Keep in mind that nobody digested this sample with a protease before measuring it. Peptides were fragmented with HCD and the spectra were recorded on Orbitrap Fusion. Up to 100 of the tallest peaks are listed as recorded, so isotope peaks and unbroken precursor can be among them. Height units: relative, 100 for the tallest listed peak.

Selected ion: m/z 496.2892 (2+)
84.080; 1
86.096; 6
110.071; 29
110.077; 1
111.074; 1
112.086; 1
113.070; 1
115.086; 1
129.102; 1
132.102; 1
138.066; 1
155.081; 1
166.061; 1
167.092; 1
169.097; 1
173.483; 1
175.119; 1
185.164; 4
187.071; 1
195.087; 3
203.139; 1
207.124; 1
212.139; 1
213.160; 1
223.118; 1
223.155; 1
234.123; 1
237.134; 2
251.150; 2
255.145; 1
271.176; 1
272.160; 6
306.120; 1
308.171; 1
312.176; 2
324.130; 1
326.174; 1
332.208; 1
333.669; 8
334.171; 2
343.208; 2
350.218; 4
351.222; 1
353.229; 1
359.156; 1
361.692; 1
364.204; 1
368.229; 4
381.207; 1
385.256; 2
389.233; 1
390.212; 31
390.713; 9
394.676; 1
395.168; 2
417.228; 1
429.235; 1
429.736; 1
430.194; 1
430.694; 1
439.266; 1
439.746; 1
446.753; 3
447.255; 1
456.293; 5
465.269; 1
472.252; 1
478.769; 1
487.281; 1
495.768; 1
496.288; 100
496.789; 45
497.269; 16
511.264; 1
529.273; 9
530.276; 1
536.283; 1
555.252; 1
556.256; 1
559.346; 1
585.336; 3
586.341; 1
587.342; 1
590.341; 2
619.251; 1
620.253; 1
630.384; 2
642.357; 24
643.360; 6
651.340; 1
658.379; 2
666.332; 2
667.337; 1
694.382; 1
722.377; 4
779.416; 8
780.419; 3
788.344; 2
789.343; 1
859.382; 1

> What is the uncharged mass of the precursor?
990.564 Da; that is (m/z − 1.00728) times 2.

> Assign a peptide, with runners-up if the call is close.
#1 VLHGEAPRI [confident, 99%]

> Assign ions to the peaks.
86.096 (imm(L/I)), 110.071 (imm(H)), 111.074 (imm(H) M+1), 112.086 (imm(R-NH3)), 132.102 (y1), 167.092 (internal-HG-CO), 169.097 (internal-AP), 185.164 (a2), 187.071 (internal-GE), 195.087 (internal-HG), 213.160 (b2), 223.155 (internal-LH-CO), 251.150 (internal-LH), 271.176 (y2-NH3), 306.120 (internal-HGE-H2O), 308.171 (internal-LHG), 324.130 (internal-HGE), 332.208 (b3-H2O), 350.218 (b3), 351.222 (b3 M+1), 368.229 (y3-NH3), 381.207 (y7-H2O^2), 385.256 (y3), 389.233 (b4-H2O), 390.212 (y7^2), 390.713 (y7^2 M+1), 395.168 (internal-HGEA), 439.266 (y4-NH3), 446.753 (y8^2), 447.255 (y8^2 M+1), 456.293 (y4), 487.281 (p-H2O^2), 496.288 (p^2), 496.789 (p^2 M+1), 536.283 (b5), 585.336 (y5), 586.341 (y5 M+1), 642.357 (y6), 643.360 (y6 M+1), 779.416 (y7), 780.419 (y7 M+1)
Another precursor seems to contribute: RM(ox)LPHAPGV, 2+, precursor 497.27. Ions: 272.160 (y3), 417.228 (b3), 651.340 (b5), 722.377 (b6)